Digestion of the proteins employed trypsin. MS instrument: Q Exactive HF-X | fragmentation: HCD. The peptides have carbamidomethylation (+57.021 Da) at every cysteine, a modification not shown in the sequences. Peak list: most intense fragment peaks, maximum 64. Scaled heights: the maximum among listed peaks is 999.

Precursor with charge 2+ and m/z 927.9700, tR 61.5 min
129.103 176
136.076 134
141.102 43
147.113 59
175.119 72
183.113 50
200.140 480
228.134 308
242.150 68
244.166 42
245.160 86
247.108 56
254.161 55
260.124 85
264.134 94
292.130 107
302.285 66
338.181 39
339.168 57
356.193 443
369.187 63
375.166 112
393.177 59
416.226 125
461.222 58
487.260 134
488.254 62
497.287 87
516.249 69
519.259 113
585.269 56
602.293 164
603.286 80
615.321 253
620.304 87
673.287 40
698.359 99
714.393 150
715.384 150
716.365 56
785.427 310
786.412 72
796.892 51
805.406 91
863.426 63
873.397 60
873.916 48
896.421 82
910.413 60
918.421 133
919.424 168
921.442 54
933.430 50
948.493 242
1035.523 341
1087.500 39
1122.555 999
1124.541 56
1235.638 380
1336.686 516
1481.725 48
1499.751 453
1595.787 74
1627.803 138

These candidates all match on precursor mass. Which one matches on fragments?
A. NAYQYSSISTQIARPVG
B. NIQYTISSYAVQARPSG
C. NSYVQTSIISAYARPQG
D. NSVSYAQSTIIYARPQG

It is B, NIQYTISSYAVQARPSG. Count the b and y ions that match: 0 for A, 17 for B, 0 for C and 0 for D.

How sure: secure, 99%
Interpreted peaks: [(136.076, "immonium Y"), (200.140, "a2+"), (228.134, "b2+"), (242.150, "int IQ"), (254.161, "int RP"), (260.124, "y3+"), (264.134, "int QY-CO"), (292.130, "int QY"), (338.181, "b3-H2O+"), (339.168, "b3-NH3+"), (356.193, "b3+"), (375.166, "int QYT-H2O"), (393.177, "int QYT"), (416.226, "y4+"), (487.260, "y5+"), (519.259, "b4+"), (602.293, "b5-H2O+"), (615.321, "y6+"), (620.304, "b5+"), (714.393, "y7+"), (715.384, "b6-H2O+"), (716.365, "b6-NH3+"), (785.427, "y8+"), (805.406, "y15-H2O++"), (948.493, "y9+"), (1035.523, "y10+"), (1122.555, "y11+"), (1235.638, "y12+"), (1336.686, "y13+"), (1499.751, "y14+"), (1627.803, "y15+")]